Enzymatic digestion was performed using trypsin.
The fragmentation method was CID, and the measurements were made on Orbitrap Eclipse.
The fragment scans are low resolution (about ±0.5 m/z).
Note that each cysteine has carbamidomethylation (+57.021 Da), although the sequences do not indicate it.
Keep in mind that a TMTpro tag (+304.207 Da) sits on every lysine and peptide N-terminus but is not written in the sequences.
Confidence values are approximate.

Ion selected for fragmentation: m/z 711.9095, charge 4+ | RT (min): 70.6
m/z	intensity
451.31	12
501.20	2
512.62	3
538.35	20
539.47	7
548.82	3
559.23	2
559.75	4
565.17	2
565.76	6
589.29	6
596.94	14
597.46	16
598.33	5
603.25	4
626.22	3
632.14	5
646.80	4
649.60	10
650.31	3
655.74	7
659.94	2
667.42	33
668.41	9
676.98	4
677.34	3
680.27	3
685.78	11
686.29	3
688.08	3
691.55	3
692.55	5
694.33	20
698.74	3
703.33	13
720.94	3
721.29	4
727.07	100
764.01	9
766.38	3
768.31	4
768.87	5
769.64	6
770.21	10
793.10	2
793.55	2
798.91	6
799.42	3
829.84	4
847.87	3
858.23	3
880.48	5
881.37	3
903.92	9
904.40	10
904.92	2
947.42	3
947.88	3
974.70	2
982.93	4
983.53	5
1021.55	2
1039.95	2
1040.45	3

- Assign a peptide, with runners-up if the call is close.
  1) VAVEVEDGKGTLSANVESK - 99%

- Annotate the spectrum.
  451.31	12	y1
501.20	2	unassigned
512.62	3	unassigned
538.35	20	y2
539.47	7	y2 13C
548.82	3	unassigned
559.23	2	unassigned
559.75	4	unassigned
565.17	2	unassigned
565.76	6	unassigned
589.29	6	unassigned
596.94	14	unassigned
597.46	16	unassigned
598.33	5	unassigned
603.25	4	unassigned
626.22	3	unassigned
632.14	5	unassigned
646.80	4	unassigned
649.60	10	unassigned
650.31	3	unassigned
655.74	7	unassigned
659.94	2	unassigned
667.42	33	y3
668.41	9	y3 13C
676.98	4	unassigned
677.34	3	unassigned
680.27	3	unassigned
685.78	11	unassigned
686.29	3	unassigned
688.08	3	unassigned
691.55	3	unassigned
692.55	5	unassigned
694.33	20	unassigned
698.74	3	unassigned
703.33	13	b4
720.94	3	unassigned
721.29	4	unassigned
727.07	100	unassigned
764.01	9	unassigned
766.38	3	y4
768.31	4	unassigned
768.87	5	unassigned
769.64	6	unassigned
770.21	10	unassigned
793.10	2	unassigned
793.55	2	unassigned
798.91	6	unassigned
799.42	3	unassigned
829.84	4	unassigned
847.87	3	unassigned
858.23	3	unassigned
880.48	5	y5
881.37	3	y5 13C
903.92	9	unassigned
904.40	10	b12^2+
904.92	2	unassigned
947.42	3	unassigned
947.88	3	unassigned
974.70	2	unassigned
982.93	4	unassigned
983.53	5	unassigned
1021.55	2	unassigned
1039.95	2	unassigned
1040.45	3	unassigned